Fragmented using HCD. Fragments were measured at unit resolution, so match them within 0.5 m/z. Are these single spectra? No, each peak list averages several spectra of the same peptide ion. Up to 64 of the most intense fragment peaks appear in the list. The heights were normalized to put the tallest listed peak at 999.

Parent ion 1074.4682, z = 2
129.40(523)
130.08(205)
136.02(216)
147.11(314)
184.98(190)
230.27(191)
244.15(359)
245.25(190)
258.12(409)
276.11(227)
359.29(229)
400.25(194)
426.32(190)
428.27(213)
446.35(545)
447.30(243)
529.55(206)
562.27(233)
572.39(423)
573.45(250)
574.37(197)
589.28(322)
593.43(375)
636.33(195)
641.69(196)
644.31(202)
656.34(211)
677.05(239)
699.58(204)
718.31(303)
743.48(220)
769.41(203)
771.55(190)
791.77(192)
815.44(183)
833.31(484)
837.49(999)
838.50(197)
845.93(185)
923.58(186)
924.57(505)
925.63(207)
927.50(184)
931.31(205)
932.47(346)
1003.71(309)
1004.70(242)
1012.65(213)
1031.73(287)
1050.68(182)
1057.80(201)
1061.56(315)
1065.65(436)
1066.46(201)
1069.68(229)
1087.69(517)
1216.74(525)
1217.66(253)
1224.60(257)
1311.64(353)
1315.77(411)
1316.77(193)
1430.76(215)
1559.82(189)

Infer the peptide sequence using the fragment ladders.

Neutral mass 2146.922 Da (precursor m/z 1074.4682, 2+).

Reading from the C-terminal end, the y series starts at water plus a proton (19.018):
y1 147.11: +128.09 = K/Q
y2 276.11: +129.00 = E
y4 446.35: +170.24 = tentatively A + V, or G + L/I, order unknown
y5 593.43: +147.08 = F
y7 837.49: +244.06 = tentatively D + E, or F + P, or L/I + M, or M(+15.99) + P, order unknown
y8 924.57: +87.08 = S
y9 1087.69: +163.12 = Y
y10 1216.74: +129.05 = E
y11 1315.77: +99.03 = V
y12 1430.76: +114.99 = D
y13 1559.82: +129.06 = E
End of the y ladder to MH+: 588.11 = unidentified residues

Beginning at a proton (1.007), read the b ions from the N-terminus:
b2 244.15: +243.14 = tentatively D + K/Q, or E + N, or G + W, or R + S, order unknown
b3 359.29: +115.14 = D
b5 589.28: +229.99 = tentatively D + D, or E + T, or M + V, order unknown
b6 718.31: +129.03 = E
b7 833.31: +115.00 = D
b8 932.47: +99.16 = V
b9 1061.56: +129.09 = E
b10 1224.60: +163.04 = Y
b11 1311.64: +87.04 = S

Sequence with mass gaps: {243.14}D{229.99}EDVEYS{244.06}F{170.24}E(K/Q).

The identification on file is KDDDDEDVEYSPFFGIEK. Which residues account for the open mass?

KD accounts for the 243.14 gap (calc. 243.122).
DD accounts for the 229.99 gap (calc. 230.054).
PF accounts for the 244.06 gap (calc. 244.121).
GI accounts for the 170.24 gap (calc. 170.106).
Whole peptide: calculated 2146.922 Da, measured 2146.922.

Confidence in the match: high
Fragment ions: 130.08 [y1-NH3], 136.02 [imm. Y], 147.11 [y1], 244.15 [b2], 276.11 [y2], 359.29 [b3], 428.27 [y4-H2O], 446.35 [y4], 572.39 [b5-NH3], 589.28 [b5], 593.43 [y5], 656.34 [b11++], 718.31 [b6], 815.44 [b7-H2O], 833.31 [b7], 837.49 [y7], 838.50 [y7 13C], 924.57 [y8], 925.63 [y8 13C], 932.47 [b8], 1061.56 [b9], 1065.65 [parent-H2O++], 1069.68 [y9-H2O], 1087.69 [y9], 1216.74 [y10], 1217.66 [y10 13C], 1224.60 [b10], 1311.64 [b11], 1315.77 [y11], 1316.77 [y11 13C], 1430.76 [y12], 1559.82 [y13]